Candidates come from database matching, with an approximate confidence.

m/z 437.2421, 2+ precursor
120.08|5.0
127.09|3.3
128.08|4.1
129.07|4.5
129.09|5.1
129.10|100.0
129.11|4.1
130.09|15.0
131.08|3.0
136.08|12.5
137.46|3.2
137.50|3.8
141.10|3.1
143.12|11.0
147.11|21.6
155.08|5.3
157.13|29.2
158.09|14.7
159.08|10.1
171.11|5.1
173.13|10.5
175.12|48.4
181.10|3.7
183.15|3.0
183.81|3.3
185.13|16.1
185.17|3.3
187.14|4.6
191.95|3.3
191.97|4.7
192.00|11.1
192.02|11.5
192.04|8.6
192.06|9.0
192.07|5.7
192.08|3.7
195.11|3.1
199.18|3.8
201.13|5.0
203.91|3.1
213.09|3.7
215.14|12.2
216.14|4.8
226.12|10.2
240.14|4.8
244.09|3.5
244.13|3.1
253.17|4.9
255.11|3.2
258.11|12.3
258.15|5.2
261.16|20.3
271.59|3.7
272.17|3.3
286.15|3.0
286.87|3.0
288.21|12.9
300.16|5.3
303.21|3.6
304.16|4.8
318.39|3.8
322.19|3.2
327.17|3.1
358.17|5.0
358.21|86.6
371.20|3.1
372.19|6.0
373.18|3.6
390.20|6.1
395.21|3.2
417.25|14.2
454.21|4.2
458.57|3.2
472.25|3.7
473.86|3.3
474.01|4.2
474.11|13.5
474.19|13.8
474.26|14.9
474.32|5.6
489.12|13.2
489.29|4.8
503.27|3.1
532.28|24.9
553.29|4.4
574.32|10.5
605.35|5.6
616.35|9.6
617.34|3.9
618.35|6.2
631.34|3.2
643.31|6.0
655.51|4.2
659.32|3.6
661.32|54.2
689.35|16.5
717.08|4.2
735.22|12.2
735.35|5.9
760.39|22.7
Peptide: IADAIENK
Confidence: high
Other contenders: -
Mods: none
Formula: C37H64N10O14
Calculated monoisotopic mass: 872.4603 Da
Mass error: +10.6 ppm
Share of listed intensity explained: 28%
From protein: Guanine nucleotide-binding protein-like 3-like protein (GNL3L, Q9NVN8)
Residues: 470-477
Taxon: Homo sapiens
Observed mass: 872.470 Da
Matched peaks: 129.10 is y(1)-H2O | 130.09 is y(1)-NH3 | 147.11 is y(1) | 157.13 is a(2) | 185.13 is b(2) | 244.13 is y(2)-NH3 | 261.16 is y(2) | 300.16 is b(3) | 371.20 is b(4) | 372.19 is y(3)-H2O | 390.20 is y(3) | 574.32 is y(5) | 689.35 is y(6) | 760.39 is y(7)

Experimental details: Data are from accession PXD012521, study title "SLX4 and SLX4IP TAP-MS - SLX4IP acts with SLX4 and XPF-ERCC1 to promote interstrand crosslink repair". Organism of origin: Homo sapiens. The sample: strain: HEK293T; material: cells; treatment: mitomycin C; dose: 100 ng/ml; time: 24 h; extract: tandem affinity purification (streptavidin and S-protein beads). Proteolytic enzyme: trypsin. Instrument: Q Exactive; fragmentation: HCD.